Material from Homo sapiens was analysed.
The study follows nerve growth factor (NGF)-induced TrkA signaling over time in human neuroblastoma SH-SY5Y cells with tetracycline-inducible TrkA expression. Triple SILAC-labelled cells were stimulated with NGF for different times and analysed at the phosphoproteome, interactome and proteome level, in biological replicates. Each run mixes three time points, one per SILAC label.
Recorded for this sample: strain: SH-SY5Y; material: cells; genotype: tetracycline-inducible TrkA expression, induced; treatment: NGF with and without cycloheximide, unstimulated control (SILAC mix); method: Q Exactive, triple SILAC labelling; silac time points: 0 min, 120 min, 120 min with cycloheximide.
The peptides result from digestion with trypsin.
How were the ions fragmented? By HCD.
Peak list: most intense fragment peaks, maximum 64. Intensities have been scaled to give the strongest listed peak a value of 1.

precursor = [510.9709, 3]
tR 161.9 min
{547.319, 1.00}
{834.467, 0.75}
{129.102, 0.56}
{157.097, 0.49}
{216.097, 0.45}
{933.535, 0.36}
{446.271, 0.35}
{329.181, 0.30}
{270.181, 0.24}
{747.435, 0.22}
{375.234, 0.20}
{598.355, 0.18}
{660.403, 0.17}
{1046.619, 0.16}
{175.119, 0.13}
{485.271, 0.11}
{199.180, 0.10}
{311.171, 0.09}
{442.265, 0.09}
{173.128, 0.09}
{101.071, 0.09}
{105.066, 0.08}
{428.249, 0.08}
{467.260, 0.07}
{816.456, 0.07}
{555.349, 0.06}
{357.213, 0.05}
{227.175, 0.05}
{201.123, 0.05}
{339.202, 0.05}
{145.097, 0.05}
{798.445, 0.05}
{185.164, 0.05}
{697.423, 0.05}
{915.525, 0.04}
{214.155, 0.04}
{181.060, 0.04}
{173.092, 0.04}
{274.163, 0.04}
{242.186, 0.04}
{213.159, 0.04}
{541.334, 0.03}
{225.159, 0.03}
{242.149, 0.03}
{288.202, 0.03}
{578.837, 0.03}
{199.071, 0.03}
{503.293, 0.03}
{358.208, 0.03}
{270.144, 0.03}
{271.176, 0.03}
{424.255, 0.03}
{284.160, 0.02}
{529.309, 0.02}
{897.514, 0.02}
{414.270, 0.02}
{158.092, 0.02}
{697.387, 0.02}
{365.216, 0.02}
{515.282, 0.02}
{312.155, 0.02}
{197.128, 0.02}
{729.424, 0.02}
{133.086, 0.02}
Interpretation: [+43.0058]-LISQIVSSITASLR, 99%
PTMs: carbamylation on the N-terminus; Chemical formula: C66H119N19O22; Theoretical neutral mass: 1529.8777 Da; Intensity explained: 91%; Bonds covered: 13 of 13; Order not fixed by the main ion series: none
Peaks accounted for:
m/z 547.319: y5
m/z 834.467: y8
m/z 129.102: a1
m/z 157.097: b1
m/z 216.097: int. SQ
m/z 933.535: y9
m/z 446.271: y4
m/z 329.181: int. ISQ
m/z 270.181: b2
m/z 747.435: y7
m/z 375.234: y3
m/z 598.355: b5
m/z 660.403: y6
m/z 1046.619: y10
m/z 175.119: y1
m/z 485.271: b4
m/z 311.171: int. ISQ-H2O
m/z 442.265: int. ISQI
m/z 173.128: int. IS-CO
m/z 101.071: imm(Q)
m/z 428.249: int. SQIV
m/z 467.260: b4-H2O
m/z 816.456: y8-H2O
m/z 357.213: b3
m/z 201.123: int. IS
m/z 339.202: b3-H2O
m/z 145.097: int. TA-CO
m/z 185.164: int. IV-CO
m/z 697.423: b6
m/z 915.525: y9-H2O
m/z 214.155: int. QI-CO
m/z 173.092: int. TA
m/z 274.163: y5^2+
m/z 242.186: a2
m/z 213.159: int. IV
m/z 242.149: int. QI
m/z 288.202: y2
m/z 578.837: y11-H2O^2+
m/z 358.208: y3-NH3
m/z 271.176: y2-NH3
m/z 529.309: y5-H2O
m/z 158.092: y1-NH3
m/z 365.216: y7-H2O^2+
m/z 729.424: y7-H2O